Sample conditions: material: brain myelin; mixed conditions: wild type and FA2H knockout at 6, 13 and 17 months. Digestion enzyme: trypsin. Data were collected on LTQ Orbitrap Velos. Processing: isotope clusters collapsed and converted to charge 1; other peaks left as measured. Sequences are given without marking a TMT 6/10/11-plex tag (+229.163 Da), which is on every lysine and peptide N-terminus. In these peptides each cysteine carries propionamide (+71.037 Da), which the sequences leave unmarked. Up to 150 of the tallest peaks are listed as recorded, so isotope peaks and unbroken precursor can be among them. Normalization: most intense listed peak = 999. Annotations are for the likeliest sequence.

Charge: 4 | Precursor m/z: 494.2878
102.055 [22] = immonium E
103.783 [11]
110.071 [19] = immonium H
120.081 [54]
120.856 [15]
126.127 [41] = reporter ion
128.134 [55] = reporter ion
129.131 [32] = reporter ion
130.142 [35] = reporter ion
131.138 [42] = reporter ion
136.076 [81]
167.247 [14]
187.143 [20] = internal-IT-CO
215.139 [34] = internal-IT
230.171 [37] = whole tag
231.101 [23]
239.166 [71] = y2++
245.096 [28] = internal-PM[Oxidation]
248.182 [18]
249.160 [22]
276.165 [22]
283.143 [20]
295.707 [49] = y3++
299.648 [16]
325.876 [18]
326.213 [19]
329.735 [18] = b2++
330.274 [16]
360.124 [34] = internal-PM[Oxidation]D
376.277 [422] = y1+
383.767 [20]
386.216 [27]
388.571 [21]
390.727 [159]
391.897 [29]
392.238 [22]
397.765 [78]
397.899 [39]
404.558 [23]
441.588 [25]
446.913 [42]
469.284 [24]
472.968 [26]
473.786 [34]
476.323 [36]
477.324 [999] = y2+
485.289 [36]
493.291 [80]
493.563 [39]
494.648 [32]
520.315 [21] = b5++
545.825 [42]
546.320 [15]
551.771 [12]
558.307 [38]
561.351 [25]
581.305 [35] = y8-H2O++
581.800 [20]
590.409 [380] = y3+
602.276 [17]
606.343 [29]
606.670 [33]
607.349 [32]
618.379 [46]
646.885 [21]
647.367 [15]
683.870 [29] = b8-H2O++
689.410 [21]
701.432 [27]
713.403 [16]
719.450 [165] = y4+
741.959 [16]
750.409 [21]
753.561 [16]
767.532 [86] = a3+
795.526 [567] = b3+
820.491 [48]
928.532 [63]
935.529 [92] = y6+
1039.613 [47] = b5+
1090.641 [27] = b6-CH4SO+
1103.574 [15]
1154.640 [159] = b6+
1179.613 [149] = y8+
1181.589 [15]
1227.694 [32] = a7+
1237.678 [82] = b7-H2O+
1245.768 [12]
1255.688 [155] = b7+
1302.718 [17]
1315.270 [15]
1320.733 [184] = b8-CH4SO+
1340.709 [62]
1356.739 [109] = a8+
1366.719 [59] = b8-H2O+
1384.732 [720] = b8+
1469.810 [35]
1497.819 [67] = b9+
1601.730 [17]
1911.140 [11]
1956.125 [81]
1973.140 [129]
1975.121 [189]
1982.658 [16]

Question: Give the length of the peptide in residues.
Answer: 11 residues.

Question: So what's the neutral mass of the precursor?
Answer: That works out to 1973.122 Da: (m/z − 1.00728) × 4.

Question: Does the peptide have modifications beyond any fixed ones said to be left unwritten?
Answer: Yes. The peptide carries the following: oxidation on M5.

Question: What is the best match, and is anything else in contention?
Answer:
  AKHPM[Oxidation]DTEITK (0.95)

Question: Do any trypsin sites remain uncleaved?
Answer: 1; cleavage was missed after K2.

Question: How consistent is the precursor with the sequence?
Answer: The mass error is -0.2 ppm, as the calculated m/z is 494.2879.